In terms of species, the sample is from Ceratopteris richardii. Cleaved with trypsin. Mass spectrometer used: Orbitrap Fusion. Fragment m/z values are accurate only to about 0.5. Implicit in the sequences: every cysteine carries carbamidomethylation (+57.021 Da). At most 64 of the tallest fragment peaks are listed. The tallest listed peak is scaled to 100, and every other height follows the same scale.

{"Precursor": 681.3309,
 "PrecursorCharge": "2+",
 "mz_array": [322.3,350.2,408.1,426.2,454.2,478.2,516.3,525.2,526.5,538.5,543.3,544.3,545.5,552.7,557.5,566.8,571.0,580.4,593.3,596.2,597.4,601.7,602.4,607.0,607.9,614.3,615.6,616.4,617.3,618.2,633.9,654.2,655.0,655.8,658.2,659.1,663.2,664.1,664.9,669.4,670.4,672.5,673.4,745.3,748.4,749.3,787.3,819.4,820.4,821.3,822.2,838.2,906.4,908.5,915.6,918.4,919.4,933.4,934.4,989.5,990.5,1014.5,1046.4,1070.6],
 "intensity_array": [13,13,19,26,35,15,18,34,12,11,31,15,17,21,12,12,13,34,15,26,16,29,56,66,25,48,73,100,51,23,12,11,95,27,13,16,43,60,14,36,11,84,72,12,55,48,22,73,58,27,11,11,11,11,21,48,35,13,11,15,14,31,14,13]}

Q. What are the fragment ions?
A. 454.2: y4, 748.4: y6, 819.4: y7, 918.4: y8, 989.5: y9, 543.3: b6, 614.3: b7, 745.3: b8, 908.5: b9, 580.4: b11++, 426.2: b5-H2O, 596.2: b7-H2O, 672.5: parent-H2O++, 544.3: b6 isotope, 919.4: y8 isotope

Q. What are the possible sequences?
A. EAATAVAMYHNAL
Est. probability: 0.99
Runners-up: none in contention

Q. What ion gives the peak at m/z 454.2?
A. Assignment for m/z 454.2: y4, i.e. the last 4 residues (HNAL), charge 1+.

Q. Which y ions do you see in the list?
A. y4, y6, y7, y8 and y9.